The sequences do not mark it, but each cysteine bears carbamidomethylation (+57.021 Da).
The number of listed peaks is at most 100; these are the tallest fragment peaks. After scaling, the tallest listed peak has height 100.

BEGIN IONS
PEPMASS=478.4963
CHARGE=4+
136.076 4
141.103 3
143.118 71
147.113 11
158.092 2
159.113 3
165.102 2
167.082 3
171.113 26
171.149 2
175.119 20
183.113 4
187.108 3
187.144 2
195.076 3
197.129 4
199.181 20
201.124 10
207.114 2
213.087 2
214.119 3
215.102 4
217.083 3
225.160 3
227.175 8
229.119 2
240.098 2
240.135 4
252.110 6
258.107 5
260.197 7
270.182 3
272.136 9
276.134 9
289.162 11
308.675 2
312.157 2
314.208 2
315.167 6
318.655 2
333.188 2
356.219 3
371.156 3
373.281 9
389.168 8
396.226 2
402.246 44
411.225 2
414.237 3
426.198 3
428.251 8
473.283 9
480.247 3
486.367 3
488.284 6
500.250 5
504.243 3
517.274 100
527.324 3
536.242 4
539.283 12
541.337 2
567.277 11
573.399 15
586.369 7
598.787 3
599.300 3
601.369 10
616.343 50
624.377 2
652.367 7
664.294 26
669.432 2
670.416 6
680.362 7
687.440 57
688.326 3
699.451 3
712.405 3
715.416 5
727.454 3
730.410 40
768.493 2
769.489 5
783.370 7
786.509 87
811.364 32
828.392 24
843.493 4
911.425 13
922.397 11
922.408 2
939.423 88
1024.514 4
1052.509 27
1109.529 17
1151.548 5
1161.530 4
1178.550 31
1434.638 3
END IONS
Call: NHHFQFQLGSVVDINR, probability 99%
PTMs: none
Theoretical neutral mass: 1909.9547 Da
Precursor mass error: +0.7 ppm
Matched intensity: 57%
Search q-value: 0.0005
Annotated peaks:
175.119  y1 +R
289.162  y2 +N
402.246  y3 +I
517.274  y4 +D
616.343  y5 +V
308.675  y5^2
715.416  y6 +V
252.110  b2 +NH
389.168  b3 +H
536.242  b4 +F
664.294  b5 +Q
811.364  b6 +F
939.423  b7 +Q
1052.509  b8 +L
1109.529  b9 +G
598.787  b10^2 +S
158.092  y1-NH3
272.136  y2-NH3
500.250  y4-NH3
371.156  b3-H2O
922.397  b7-NH3
1178.550  b10-H2O
783.370  a6
911.425  a7
1024.514  a8
143.118  int(LG-CO)
159.113  int(SV-CO)
171.113  int(LG)
187.108  int(SV)
201.124  int(DI-CO)
215.102  int(VD)
229.119  int(DI)
276.134  int(FQ)

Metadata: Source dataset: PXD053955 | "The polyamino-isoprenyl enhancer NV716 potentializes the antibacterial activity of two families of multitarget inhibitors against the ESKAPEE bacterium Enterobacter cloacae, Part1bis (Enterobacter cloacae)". Species sampled: Enterobacter cloacae. Conditions of this sample: strain: ATCC 23355; material: cell lysate; extract: streptavidin enrichment of click-labelled proteins. Protease: trypsin. What were the spectra measured on? Q Exactive Plus. Peaks come from MaxQuant's processed lists, in which most multiply charged fragments are given as 1+.